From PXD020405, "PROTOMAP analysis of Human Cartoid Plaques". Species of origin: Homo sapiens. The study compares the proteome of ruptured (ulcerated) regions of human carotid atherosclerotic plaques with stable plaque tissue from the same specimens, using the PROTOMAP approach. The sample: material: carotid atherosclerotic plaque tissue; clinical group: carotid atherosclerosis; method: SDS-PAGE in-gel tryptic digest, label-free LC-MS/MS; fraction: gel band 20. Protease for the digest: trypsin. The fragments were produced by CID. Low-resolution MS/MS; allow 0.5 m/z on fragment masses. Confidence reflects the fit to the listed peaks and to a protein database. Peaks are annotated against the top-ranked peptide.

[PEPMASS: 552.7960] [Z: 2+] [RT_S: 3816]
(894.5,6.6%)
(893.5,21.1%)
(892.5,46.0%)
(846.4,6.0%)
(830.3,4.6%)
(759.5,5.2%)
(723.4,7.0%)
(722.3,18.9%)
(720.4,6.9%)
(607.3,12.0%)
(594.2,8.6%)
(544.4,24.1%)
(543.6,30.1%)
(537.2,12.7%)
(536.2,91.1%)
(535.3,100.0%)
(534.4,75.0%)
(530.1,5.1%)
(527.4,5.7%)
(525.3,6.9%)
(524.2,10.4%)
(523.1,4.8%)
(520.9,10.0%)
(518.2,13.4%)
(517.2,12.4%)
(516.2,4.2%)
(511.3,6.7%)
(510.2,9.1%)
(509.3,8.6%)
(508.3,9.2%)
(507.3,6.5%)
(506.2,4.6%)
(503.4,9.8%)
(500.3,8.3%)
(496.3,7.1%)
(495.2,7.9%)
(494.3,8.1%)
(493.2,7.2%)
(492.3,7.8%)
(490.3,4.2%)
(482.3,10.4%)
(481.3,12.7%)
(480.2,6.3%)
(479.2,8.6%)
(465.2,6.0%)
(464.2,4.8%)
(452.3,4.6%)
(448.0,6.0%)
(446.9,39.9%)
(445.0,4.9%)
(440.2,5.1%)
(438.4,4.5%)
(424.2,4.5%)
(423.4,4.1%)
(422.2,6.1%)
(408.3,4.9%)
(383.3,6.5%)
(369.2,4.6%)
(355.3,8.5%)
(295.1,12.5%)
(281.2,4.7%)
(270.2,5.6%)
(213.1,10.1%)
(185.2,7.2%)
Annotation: 594.2 (y5+), 722.3 (y6+ +Q), 892.5 (y8+ +GL), 446.9 (y8++), 503.4 (y9++ +I), 213.1 (b2+ +VI), 270.2 (b3+ +G), 383.3 (b4+ +L), 511.3 (b5+ +Q), 494.3 (b5-NH3+), 185.2 (a2+), 355.3 (a4+), 543.6 (precursor-H2O++), 723.4 (y6+ isotope), 893.5 (y8+ isotope)
Putative peptide: VIGLQM(ox)GTNR 99%
Molecular formula: C45H81N15O15S | Precursor mass error: +1.6 ppm | Bond coverage: 5 of 9 | Protein: Transgelin-2 (TAGLN2, P37802) | Residues: 173-182 | Precursor neutral mass: 1103.577 Da | Peptide ends: one end was not made by the enzyme | Residues whose order the peaks leave open: M6-R10